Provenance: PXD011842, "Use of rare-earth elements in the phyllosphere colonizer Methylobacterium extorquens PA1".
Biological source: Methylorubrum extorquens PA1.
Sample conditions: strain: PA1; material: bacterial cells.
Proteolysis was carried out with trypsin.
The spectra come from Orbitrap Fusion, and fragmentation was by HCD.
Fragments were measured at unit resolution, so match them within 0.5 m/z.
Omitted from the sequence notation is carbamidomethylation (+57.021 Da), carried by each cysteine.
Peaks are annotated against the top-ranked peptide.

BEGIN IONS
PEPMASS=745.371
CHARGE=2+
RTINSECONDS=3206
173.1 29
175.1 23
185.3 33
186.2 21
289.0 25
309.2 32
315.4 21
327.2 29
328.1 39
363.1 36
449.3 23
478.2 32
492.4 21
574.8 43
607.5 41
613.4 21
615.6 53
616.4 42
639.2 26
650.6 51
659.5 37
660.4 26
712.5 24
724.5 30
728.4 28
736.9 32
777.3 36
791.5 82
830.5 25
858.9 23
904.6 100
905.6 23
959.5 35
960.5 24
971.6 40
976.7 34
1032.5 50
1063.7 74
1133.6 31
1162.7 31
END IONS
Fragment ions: 173.1: b2; 175.1: y1; 363.1: y3; 478.2: y4; 659.5: y12^2+; 791.5: y7; 904.6: y8; 905.6: y8 isotope; 1032.5: y9; 1133.6: y10
Leading candidate: TASPTQIEAIDMGR
Match probability: 99%
Lower-ranked matches: nothing close
Share of listed intensity explained: 31%; Cleavages seen: 8 of 13; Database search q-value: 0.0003; From protein: UPF0262 protein BK022_14910 (BK022_14910, A0A1S1P2X8); Residues: 121-134; Organism: Methylorubrum extorquens; Precursor neutral mass: 1488.727 Da